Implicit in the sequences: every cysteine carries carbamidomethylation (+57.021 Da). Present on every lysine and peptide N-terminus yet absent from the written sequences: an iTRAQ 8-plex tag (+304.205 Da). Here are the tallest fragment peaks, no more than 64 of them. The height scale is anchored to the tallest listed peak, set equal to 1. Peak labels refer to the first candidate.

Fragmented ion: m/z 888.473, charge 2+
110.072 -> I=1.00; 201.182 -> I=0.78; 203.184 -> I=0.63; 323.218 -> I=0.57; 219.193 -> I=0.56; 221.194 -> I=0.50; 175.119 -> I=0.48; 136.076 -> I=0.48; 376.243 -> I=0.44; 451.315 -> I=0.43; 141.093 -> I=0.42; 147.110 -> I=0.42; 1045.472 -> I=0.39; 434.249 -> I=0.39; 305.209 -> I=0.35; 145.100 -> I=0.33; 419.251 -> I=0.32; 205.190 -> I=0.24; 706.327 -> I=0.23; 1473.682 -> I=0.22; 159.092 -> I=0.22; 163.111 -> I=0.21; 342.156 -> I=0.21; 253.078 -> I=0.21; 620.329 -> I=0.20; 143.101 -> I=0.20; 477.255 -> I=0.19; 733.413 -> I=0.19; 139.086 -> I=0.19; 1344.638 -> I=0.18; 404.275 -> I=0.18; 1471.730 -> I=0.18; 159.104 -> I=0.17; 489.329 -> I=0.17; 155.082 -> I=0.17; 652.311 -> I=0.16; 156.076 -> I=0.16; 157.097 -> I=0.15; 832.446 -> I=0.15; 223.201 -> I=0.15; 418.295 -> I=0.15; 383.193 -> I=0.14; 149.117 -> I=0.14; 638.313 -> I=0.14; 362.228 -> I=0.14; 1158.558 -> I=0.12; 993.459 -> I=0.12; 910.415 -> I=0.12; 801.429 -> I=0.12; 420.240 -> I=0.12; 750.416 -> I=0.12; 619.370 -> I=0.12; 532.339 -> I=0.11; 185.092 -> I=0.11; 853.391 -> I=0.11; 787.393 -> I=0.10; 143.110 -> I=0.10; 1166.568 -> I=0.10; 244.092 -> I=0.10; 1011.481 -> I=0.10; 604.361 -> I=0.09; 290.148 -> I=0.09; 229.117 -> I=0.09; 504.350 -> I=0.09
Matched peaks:
451.315,y1
419.251,b1
532.339,b2
619.370,b3
750.416,b4
504.350,a2
159.092,W immonium
Sequences that fit:
#1 NLSMWEEMK: 90%
Mods: only the fixed ones | Calculated mass: 1774.9207 Da | Explained intensity: 9% | Residues the ladder does not order: W5-M8

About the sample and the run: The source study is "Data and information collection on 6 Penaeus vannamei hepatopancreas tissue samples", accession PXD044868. Sample organism: Penaeus vannamei. The peptides come from proteins digested with trypsin. Mass spectrometer used: Q Exactive HF.